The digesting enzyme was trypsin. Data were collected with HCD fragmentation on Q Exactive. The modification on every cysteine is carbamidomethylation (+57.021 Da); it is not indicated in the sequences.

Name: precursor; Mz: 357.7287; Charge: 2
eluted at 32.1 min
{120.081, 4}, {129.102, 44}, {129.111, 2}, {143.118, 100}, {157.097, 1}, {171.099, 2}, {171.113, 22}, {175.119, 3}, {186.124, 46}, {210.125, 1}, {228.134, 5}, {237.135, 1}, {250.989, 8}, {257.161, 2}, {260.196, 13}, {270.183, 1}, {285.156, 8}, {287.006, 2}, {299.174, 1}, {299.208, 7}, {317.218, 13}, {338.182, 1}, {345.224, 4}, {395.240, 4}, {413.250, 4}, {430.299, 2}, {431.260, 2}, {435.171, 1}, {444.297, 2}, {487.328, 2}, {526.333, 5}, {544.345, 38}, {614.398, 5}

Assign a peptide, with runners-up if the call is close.
AVGGLGKL (confident, 99%)

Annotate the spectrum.
| m/z | ion |
|---|---|
| 129.102 | internal VG-CO |
| 143.118 | a2 |
| 157.097 | internal VG |
| 171.113 | b2 |
| 186.124 | internal GK |
| 210.125 | b3-H2O |
| 228.134 | b3 |
| 257.161 | a4 |
| 260.196 | y2 |
| 285.156 | b4 |
| 299.208 | y3-H2O |
| 317.218 | y3 |
| 430.299 | y4 |
| 487.328 | y5 |
| 544.345 | y6 |

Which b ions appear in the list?
b2, b3 and b4.